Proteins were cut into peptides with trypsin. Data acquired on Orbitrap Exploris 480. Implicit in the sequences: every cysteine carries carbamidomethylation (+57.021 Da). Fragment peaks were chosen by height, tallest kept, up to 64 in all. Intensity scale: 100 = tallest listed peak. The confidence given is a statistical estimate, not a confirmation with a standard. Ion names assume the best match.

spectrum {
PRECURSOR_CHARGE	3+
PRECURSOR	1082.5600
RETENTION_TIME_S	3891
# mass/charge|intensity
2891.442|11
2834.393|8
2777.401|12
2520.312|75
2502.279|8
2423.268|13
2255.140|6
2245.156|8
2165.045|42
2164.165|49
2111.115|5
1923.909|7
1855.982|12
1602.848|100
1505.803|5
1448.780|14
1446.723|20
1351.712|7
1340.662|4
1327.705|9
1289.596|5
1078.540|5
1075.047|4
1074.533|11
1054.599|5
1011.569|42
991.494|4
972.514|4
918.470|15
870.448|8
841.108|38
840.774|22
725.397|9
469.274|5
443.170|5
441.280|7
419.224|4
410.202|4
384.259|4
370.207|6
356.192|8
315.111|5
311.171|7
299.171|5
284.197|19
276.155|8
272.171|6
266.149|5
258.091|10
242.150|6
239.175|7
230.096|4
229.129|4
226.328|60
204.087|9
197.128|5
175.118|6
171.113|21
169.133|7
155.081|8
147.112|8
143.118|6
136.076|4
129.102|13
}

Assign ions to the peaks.
129.10 y(1)-H2O, 143.12 a(2), 147.11 y(1), 155.08 internal-GP, 169.13 internal-PV-CO, 171.11 b(2), 197.13 internal-PV, 230.10 internal-PC-CO, 242.15 internal-LAG, 258.09 internal-PC, 266.15 internal-PPA, 276.16 y(2), 284.20 b(3), 299.17 internal-LAGG, 315.11 internal-GPC, 410.20 internal-PPASG, 441.28 a(6), 469.27 b(6), 870.45 y(8), 991.49 b(11), 1078.54 b(12), 1340.66 y(27)^2+, 1351.71 y(12), 1448.78 y(13), 1505.80 y(14), 1602.85 y(15), 1855.98 y(18), 2111.12 y(21), 2255.14 y(23), 2423.27 y(25), 2502.28 y(26)-H2O, 2520.31 y(26), 2777.40 y(28), 2834.39 y(29), 2891.44 y(30)

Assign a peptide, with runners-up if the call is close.
VALAGGPCPPASGPASGPVPGPPVERPPLATDEK [near certain, 99%]

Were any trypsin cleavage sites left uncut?
No site was missed.

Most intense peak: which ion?
m/z 1602.848 is identified as y(15), representing the last 15 residues (PGPPVERPPLATDEK), charge 1+.

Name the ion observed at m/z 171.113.
m/z 171.113 is identified as b(2), representing the first 2 residues (VA), charge 1+.

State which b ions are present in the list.
b2, b3, b6, b11 and b12.